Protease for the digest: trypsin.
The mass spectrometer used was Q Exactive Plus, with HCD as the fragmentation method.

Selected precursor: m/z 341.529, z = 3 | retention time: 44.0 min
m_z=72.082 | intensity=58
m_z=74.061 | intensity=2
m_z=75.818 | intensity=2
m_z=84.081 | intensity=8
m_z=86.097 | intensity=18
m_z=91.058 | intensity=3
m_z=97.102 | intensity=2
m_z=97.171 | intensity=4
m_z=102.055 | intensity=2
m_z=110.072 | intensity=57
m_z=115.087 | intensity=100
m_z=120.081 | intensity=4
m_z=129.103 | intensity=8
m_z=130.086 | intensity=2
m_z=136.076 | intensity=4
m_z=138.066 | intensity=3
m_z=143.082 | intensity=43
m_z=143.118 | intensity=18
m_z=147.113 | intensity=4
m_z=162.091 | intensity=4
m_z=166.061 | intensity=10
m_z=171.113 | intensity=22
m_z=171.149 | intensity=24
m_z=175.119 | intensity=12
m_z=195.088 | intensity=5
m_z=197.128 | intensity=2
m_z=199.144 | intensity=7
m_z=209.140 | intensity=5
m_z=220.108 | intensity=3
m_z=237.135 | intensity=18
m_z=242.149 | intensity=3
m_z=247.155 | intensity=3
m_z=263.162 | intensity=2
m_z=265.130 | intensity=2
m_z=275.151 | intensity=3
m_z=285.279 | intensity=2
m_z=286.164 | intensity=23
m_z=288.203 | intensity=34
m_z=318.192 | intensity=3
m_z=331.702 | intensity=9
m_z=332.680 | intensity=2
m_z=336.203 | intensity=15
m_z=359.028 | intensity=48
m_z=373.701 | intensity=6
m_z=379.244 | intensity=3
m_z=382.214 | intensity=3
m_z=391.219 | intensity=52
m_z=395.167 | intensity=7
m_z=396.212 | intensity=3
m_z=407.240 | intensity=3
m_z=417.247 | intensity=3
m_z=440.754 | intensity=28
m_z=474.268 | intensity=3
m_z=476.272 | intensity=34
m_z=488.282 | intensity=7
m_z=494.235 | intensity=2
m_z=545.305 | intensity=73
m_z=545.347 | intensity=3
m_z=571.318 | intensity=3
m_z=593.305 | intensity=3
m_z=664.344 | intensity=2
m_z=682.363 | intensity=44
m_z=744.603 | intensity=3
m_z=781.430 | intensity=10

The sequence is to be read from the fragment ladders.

For the precursor at m/z 341.529 in charge state 3+, the neutral mass is 1021.565 Da.

y-ion ladder, read starting at the C-terminus, from H2O plus a proton (19.018):
y1 175.119: +156.101 = R
y2 288.203: +113.084 = L/I
y3 417.247: +129.044 = E
y4 488.282: +71.035 = A
y5 545.305: +57.023 = G
y6 682.363: +137.058 = H
y7 781.430: +99.067 = V
MH+ exceeds the last y ion by 241.14, corresponding to a mass that would fit L/I + Q

Beginning at a proton (1.007), read the b ions from the N-terminus:
b2 143.082: +142.075 = a gap consistent with A + A
b3 242.149: +99.067 = V

These singly charged ions give only part of the sequence: (142.075 Da)VVHGAELR. Any L could be I.

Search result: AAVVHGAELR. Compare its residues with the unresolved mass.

142.075: AA, 142.074 by calculation
Calculated mass 1021.567 Da; observed 1021.565 Da.

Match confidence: high, 99%
Annotated peaks: 175.119 (y1+); 288.203 (y2+); 417.247 (y3+); 488.282 (y4+); 545.305 (y5+); 682.363 (y6+); 781.430 (y7+); 391.219 (y7++); 440.754 (y8++); 476.272 (y9++); 143.082 (b2+); 242.149 (b3+); 332.680 (y6-H2O++); 382.214 (y7-H2O++); 115.087 (a2+); 143.118 (int. AV-CO); 171.113 (int. AV); 171.149 (int. VV-CO); 195.088 (int. HG); 199.144 (int. VV); 209.140 (int. VH-CO); 237.135 (int. VH); 336.203 (int. VVH); 395.167 (int. HGAE); 407.240 (int. AVVH); 72.082 (Imm-V); 86.097 (Imm-L/I); 102.055 (Imm-E); 110.072 (Imm-H)